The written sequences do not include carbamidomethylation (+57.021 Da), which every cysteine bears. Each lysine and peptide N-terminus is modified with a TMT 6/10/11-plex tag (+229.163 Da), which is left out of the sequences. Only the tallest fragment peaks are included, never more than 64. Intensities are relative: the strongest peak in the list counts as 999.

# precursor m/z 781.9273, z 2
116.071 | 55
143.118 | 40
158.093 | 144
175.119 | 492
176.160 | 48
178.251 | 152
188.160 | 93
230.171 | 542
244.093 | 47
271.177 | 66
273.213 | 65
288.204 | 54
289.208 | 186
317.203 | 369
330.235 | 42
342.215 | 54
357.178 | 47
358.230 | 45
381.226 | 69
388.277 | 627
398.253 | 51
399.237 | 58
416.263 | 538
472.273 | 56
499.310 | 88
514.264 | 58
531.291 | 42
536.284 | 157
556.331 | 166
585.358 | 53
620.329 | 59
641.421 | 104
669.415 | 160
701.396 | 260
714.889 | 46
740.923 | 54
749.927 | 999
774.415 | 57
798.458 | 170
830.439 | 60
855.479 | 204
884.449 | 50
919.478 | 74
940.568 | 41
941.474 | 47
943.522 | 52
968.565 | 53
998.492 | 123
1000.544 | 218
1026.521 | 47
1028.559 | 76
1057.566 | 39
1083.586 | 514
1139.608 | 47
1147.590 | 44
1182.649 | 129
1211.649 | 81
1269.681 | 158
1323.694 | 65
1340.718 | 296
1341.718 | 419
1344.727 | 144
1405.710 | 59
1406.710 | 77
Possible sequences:
#1 SVM(+15.99)GLEGLDQLR (confidence 99%)
Modifications: oxidation on M3 | Precursor error: +4.1 ppm | Matched intensity: 64% | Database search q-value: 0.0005 | From protein: inorganic diphosphatase (Dhaf_1515, B8FP42) | Position in protein: 455-466 | Termini: one end was not made by the enzyme
Assignments:
158.09: y1-NH3
175.12: y1
230.17: tag ion
271.18: y2-NH3
288.20: y2
289.21: a1
317.20: b1
357.18: internal LDQ
388.28: a2
398.25: y3-H2O
399.24: y3-NH3
499.31: b3-CH4SO
514.26: y4-NH3
531.29: y4
556.33: b4-CH4SO
620.33: b4
669.42: b5-CH4SO
701.40: y6
749.93: precursor-CH4SO++
798.46: b6-CH4SO
830.44: y7
855.48: b7-CH4SO
919.48: b7
943.52: y8
968.57: b8-CH4SO
1000.54: y9
1083.59: y10-CH4SO
1147.59: b9
1182.65: y11-CH4SO
1211.65: b10-CH4SO

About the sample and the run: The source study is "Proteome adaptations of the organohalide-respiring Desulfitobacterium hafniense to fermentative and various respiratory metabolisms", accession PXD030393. The sample material stems from Desulfitobacterium hafniense DCB-2. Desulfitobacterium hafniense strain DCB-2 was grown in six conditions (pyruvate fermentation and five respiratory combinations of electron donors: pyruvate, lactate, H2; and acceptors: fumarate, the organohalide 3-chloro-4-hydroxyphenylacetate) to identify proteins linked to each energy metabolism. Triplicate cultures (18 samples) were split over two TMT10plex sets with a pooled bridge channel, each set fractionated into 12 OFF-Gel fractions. The sample: strain: DCB-2; material: cells; extract: OFF-Gel peptide fraction; fraction: 01. Cleaved with trypsin. Which instrument and fragmentation? Orbitrap Fusion Lumos and HCD.